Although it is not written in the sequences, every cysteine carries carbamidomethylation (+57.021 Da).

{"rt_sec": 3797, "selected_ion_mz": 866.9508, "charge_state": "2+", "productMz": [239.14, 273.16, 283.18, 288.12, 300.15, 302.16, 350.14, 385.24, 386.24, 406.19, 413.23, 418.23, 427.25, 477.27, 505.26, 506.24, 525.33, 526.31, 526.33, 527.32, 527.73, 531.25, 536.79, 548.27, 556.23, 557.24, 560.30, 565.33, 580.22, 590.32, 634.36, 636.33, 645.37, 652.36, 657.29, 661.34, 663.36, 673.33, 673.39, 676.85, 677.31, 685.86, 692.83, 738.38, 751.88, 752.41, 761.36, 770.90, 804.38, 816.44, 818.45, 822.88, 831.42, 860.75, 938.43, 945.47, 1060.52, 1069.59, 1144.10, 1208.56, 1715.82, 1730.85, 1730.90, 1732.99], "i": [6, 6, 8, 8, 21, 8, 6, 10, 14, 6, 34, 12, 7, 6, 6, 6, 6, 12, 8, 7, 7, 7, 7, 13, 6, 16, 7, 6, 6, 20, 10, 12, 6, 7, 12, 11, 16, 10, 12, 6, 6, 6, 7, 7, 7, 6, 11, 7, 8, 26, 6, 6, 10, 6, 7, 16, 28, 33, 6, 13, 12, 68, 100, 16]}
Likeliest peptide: AEVIIFDEPSAALTEK [very likely, 90%]
Molecular formula: C78H125N17O27; Share of listed intensity explained: 21%; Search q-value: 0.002; Measured neutral mass: 1731.887 Da; Residues whose order the peaks leave open: E2-V3, P9-K16
Interpreted peaks:
m/z 300.15: b3
m/z 385.24: a4
m/z 413.23: b4
m/z 526.33: b5
m/z 673.39: b6
m/z 816.44: y8
m/z 831.42: y15 2+
m/z 945.47: y9
m/z 1060.52: y10

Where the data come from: Digestion of the proteins employed trypsin.